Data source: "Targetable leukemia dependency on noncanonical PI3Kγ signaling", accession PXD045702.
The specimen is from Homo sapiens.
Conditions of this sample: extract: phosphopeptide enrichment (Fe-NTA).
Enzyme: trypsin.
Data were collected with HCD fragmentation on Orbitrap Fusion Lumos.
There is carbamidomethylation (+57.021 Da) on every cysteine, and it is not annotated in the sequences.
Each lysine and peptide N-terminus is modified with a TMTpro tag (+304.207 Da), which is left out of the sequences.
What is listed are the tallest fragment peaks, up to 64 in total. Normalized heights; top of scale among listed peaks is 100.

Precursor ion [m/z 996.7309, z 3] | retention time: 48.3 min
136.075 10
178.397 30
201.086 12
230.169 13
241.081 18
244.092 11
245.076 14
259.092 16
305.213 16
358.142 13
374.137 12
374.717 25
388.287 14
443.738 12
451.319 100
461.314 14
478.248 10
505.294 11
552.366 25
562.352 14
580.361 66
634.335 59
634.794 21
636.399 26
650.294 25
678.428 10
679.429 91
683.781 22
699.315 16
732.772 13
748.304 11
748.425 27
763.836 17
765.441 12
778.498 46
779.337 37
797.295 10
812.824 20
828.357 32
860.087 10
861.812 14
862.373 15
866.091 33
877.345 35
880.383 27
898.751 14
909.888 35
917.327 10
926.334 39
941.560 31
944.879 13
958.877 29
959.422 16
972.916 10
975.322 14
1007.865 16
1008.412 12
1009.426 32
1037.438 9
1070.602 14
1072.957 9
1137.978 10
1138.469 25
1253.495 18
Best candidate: RTADS(ph)S(ph)S(ph)S(ph)EDEEEYVVEK (prob. 0.75)
Neutral mass: 2987.171 Da
Fragment ions:
136.075: immonium Y
305.213: cleaved tag
374.717: b4^2
451.319: y1
461.314: b1
562.352: y2-18
580.361: y2
679.429: y3
748.425: b4
778.498: y4
941.560: y5
944.879: y12-18^2
975.322: b13-98^2
1070.602: y6